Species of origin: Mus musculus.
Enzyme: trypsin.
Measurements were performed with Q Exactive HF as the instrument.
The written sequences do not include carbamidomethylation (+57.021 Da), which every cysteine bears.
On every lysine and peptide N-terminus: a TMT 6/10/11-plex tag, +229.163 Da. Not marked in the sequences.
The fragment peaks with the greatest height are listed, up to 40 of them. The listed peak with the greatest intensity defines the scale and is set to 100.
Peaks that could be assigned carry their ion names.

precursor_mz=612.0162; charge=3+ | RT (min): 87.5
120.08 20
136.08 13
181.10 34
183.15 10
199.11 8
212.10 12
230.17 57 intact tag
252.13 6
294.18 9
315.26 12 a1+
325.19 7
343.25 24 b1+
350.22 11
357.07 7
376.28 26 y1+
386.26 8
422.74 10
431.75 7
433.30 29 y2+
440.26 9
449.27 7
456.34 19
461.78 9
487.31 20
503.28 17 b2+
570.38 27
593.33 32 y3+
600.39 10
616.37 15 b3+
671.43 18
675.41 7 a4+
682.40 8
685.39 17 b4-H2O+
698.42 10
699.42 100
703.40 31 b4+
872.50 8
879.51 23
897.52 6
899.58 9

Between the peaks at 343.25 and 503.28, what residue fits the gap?
Observed difference: 160.03. Matching residue: cysteine (C) with carbamidomethylation. Residue mass: 160.03.

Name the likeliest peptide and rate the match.
LCLSPLTNLCGK [almost certain]

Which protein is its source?
All-trans-retinol dehydrogenase [NAD(+)] ADH4 (Adh4, Q9QYY9), residues 103 to 114.